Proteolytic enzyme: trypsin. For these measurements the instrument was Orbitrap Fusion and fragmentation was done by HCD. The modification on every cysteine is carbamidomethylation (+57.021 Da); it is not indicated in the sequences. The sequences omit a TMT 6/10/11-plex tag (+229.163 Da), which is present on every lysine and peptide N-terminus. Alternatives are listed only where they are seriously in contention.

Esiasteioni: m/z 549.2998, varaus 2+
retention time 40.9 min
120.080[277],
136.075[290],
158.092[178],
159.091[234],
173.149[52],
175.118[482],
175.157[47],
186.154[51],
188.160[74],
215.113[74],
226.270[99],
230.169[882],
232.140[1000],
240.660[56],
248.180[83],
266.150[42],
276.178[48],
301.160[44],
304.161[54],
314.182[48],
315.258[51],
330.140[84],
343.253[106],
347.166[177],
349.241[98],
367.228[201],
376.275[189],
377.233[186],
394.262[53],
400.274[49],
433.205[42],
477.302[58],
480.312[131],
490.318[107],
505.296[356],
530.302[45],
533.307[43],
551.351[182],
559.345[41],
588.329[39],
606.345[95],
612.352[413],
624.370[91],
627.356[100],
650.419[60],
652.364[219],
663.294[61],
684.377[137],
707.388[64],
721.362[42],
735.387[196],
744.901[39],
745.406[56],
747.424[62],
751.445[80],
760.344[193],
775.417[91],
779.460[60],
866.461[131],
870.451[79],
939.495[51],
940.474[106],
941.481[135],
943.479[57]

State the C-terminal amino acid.
That is arginine (R).

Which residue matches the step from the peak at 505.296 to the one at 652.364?
Taking the difference yields 147.068, in agreement with phenylalanine (F), residue mass 147.068.

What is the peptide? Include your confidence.
1. FQFVN[+0.9840]GR (confidence 99%)

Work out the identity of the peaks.
120.08: imm(F), 158.09: y1-NH3, 175.12: y1, 215.11: y2-NH3, 230.17: whole tag, 232.14: y2, 330.14: y3-NH3, 347.17: y3, 349.24: a1, 377.23: b1, 477.30: a2, 505.30: b2, 624.37: a3, 652.36: b3, 721.36: y6, 866.46: b5

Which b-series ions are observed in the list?
b1, b2, b3 and b5.

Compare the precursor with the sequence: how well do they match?
m/z calculated: 549.3007. Resulting error: -1.6 ppm.

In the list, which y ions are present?
y1, y2, y3 and y6.

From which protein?
Ubiquitin carboxyl-terminal hydrolase 32 (USP32, Q8NFA0), residues 1285 to 1291.